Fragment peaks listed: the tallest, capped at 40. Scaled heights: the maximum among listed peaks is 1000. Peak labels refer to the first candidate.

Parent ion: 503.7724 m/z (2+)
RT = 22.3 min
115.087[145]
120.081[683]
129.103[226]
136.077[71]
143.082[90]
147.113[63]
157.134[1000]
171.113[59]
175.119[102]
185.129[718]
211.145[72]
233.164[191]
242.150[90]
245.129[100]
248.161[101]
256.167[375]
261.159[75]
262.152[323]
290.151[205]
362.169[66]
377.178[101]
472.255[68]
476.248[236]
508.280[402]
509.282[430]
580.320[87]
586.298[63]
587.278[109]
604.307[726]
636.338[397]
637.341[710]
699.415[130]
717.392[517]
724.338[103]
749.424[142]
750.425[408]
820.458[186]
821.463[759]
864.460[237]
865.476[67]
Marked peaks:
604.31  y5
120.08  Imm-F
717.39  y6
262.15  y2
864.46  y7
476.25  y4
290.15  b3
115.09  a2
587.28  y5-NH3
175.12  y1
377.18  y3
143.08  b2
586.30  y5-H2O
Candidate sequences:
1) AAFLQVDSR	99%
Monoisotopic mass: 1005.5243 Da
Error: +5.9 ppm
Bonds covered: 7 of 8
From protein: Class I SAM-dependent methyltransferase (DVU_0358, Q72F56)
Residues: 132-140
Precursor neutral mass: 1005.530 Da
Probably co-isolated: ALALGAPYTK, 2+, precursor 502.80. Ions: y1 147.11, b2 185.13, y2 248.16, b3 256.17, y4 508.28, y6 636.34, y7 749.42, y8 820.46

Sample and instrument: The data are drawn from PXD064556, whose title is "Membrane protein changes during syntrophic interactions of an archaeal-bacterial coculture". Species listed for the study: Nitratidesulfovibrio vulgaris str. Hildenborough and Methanococcus maripaludis S2. Sample conditions: material: whole cells; medium: CCMA medium, anaerobic, 37 °C; time: stationary phase. Cleaved with trypsin. Precursors were fragmented using HCD; instrument: Orbitrap Exploris 480.